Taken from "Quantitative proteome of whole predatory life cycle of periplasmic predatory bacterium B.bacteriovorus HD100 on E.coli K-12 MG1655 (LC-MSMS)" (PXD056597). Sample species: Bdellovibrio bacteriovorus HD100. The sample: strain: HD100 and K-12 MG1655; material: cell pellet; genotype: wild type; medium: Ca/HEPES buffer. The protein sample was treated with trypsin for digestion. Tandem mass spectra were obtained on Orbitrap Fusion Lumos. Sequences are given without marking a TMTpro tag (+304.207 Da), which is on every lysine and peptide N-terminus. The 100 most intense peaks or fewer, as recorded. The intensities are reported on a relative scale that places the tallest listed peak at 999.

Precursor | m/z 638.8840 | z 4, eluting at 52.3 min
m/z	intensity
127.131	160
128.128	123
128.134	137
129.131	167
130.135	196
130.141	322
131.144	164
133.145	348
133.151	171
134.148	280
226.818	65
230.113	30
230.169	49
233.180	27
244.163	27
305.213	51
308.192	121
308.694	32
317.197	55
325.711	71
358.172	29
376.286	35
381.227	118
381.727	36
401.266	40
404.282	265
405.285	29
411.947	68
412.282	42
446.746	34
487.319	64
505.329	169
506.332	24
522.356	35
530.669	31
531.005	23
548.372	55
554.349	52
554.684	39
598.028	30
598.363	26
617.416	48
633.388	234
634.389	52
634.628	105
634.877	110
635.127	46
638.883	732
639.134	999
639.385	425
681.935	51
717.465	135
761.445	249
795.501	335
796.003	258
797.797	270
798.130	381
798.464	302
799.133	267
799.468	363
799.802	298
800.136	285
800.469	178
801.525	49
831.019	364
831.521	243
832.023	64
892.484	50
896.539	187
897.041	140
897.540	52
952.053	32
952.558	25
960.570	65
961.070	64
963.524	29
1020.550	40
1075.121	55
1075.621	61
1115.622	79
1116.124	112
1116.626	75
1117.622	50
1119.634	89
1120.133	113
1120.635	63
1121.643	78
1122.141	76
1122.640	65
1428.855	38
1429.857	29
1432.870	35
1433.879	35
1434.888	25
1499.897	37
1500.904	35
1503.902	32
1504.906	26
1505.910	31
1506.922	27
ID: VTQQMAGVAEKPRPK
Assignment confidence: 0.99
Mass error: -0.8 ppm
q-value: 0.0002
Protein match: Transcription termination/antitermination protein NusG (nusG, Q6MJ02)
Protein's organism: Bdellovibrio bacteriovorus
Residues the ladder does not order: V8-A9, P12-R13, P14-K15
Fragment ions: tag reporter 127.13, tag reporter 128.13, tag reporter 128.13, tag reporter 129.13, tag reporter 130.14, tag reporter 130.14, tag reporter 131.14, tag reporter 133.15, tag reporter 133.15, tag reporter 134.15, TQ internal 230.11, cleaved tag 305.21, TQQ internal 358.17, a1 376.29, y4^2 401.27, b1 404.28, b1 13C 405.29, y5^3 411.95, y5^3 13C 412.28, b2-H2O 487.32, b2 505.33, b2 13C 506.33, y9^3 530.67, y9^3 13C 531.01, y2 548.37, y10^3 554.35, y10^3 13C 554.68, y11^3 598.03, y11^3 13C 598.36, y5^2 617.42, b3 633.39, b3 13C 634.39, parent-NH3^4 634.63, parent-NH3^4 13C 634.88, parent-NH3^4 13C2 635.13, parent^4 638.88, parent^4 13C 639.13, parent^4 13C2 639.39, y6^2 681.94, b4 761.45, y9^2 795.50, y9^2 13C 796.00, y4 801.53, y10^2 831.02, y10^2 13C 831.52, y10^2 13C2 832.02, b5 892.48, y11^2 896.54, y11^2 13C 897.04, y11^2 13C2 897.54, y12-NH3^2 952.05, y12-NH3^2 13C 952.56, y12^2 960.57, y12^2 13C 961.07, b6 963.52, b7 1020.55, y14^2 1075.12, y14^2 13C 1075.62